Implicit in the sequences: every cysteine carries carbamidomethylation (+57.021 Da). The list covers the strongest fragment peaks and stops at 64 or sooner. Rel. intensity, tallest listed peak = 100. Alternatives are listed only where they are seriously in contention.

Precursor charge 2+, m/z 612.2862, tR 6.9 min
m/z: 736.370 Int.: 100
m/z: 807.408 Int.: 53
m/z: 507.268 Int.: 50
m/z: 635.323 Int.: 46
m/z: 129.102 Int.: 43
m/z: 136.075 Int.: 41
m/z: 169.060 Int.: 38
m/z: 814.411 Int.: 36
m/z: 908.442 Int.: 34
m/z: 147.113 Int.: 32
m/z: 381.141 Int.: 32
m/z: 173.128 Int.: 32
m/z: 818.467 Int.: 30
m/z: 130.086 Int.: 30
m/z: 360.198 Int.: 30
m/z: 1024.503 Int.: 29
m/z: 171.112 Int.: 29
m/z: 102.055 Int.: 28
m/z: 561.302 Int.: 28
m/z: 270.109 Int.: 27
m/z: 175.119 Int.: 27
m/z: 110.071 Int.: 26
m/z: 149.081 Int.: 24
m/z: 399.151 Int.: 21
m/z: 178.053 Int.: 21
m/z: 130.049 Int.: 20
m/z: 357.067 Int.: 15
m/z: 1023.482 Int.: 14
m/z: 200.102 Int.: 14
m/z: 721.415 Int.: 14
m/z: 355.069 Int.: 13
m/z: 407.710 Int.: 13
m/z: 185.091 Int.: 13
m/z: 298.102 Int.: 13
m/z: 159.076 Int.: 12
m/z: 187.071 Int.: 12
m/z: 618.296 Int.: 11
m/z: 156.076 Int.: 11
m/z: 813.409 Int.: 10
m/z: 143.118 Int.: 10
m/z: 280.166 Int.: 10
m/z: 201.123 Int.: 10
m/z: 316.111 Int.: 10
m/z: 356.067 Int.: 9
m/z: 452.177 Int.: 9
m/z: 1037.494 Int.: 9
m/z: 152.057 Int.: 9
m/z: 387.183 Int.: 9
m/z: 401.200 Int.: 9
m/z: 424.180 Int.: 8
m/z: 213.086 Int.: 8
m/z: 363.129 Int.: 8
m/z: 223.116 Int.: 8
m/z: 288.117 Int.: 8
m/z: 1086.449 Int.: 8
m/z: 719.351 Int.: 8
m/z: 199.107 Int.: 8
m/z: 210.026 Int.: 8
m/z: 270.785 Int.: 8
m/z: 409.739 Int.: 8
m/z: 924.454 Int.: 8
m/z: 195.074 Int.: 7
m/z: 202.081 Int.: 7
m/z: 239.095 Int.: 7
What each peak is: 175.119 y1; 360.198 y3; 507.268 y4; 635.323 y5; 736.370 y6; 807.408 y7; 908.442 y8; 1037.494 y9; 187.071 b2; 316.111 b3; 618.296 y5-NH3; 719.351 y6-NH3; 169.060 b2-H2O; 298.102 b3-H2O; 399.151 b4-H2O; 102.055 a1; 159.076 a2; 288.117 a3
First choice: EGETATQFANR (99%)
Modified residues: none
Chemical formula: C50H78N16O20
Monoisotopic mass: 1222.5578 Da
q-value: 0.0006
Source protein: Phospholipid/glycerol acyltransferase domain-containing protein (DDB_G0274969, Q554U0)
Observed mass: 1222.558 Da

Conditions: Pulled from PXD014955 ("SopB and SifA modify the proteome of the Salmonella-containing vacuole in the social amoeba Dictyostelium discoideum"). The study's record names Dictyostelium discoideum and Salmonella enterica subsp. enterica serovar Typhimurium str. 14028S. Conditions of this sample: fraction: gel slice 2. The enzyme used for digestion was trypsin. Mass spectrometer Q Exactive, fragmentation HCD.